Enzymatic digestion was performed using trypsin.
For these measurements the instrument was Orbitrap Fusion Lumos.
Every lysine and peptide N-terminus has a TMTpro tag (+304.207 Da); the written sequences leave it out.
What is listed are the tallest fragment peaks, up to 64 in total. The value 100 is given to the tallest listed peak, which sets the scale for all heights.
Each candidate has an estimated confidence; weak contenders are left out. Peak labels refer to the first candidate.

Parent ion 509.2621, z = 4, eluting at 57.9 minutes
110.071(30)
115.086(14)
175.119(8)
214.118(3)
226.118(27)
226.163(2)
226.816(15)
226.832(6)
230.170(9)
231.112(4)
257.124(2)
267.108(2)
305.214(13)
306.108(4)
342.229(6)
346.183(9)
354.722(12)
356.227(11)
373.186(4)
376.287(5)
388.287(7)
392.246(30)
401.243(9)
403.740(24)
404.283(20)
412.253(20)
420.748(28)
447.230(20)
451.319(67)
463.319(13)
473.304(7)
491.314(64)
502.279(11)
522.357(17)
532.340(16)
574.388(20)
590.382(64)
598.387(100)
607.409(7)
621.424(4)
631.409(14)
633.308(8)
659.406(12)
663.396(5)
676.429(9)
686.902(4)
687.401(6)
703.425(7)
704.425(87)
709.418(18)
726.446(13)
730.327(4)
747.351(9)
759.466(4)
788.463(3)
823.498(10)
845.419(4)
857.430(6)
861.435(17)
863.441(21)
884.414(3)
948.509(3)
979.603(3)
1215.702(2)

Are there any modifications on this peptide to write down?
No, none to report.

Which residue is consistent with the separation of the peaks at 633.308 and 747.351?
The match is asparagine (N): gap 114.043, residue mass 114.043.

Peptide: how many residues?
14 amino acid residues.

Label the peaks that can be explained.
* 175.119 = y1
* 346.183 = y3
* 447.230 = y4
* 633.308 = y5
* 747.351 = y6
* 884.414 = y7
* 404.283 = b1
* 574.388 = b3
* 356.227 = b4++
* 420.748 = b5++
* 502.279 = b6++
* 730.327 = y6-NH3
* 376.287 = a1
* 110.071 = imm H
* 305.214 = intact tag

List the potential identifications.
VIGHEYFHNWTGNR
Confidence: 0.99
Another precursor seems to contribute: SVVNPQFK (3+, m/z 509.64): y1 451.319, b2 491.314, b3 590.382, y2 598.387, b4 704.425, y3 726.446, y4 823.498